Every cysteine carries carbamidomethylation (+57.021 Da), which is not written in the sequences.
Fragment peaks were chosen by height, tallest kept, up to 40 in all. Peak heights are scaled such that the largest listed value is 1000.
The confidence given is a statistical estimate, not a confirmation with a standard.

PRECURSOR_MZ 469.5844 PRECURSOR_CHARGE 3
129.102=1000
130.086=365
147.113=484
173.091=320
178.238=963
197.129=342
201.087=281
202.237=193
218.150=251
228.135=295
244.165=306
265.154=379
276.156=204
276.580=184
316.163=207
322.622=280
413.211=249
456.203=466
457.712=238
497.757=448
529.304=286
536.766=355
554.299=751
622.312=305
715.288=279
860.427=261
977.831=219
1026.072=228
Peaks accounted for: y1-H2O (129.102), y10++ (554.299), y1 (147.113), y9++ (497.757), y5++ (265.154), y1-NH3 (130.086), b10-H2O++ (536.766), a2 (173.091), b12-NH3++ (622.312), y5 (529.304), b2 (201.087), y2 (218.150)
Best match: EAVLGRDHPDVAK (confident, 99%)
Elemental formula: C60H99N19O20; Monoisotopic mass: 1405.7314 Da; Precursor error: -0.0 ppm; Bond coverage: 6 of 12; Residues the ladder does not order: E1-A2, G5-H8, P9-V11

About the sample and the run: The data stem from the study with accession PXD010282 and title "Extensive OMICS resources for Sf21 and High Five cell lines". The study covers Spodoptera frugiperda and Trichoplusia ni. Recorded for this sample: strain: High Five; material: cells; extract: tryptic peptides, high pH reversed-phase prefractionated; method: MaxQuant Andromeda peak list, HCD FTMS. The peptides result from digestion with trypsin. Fragments with a clear isotope pattern were recalculated as singly charged ions.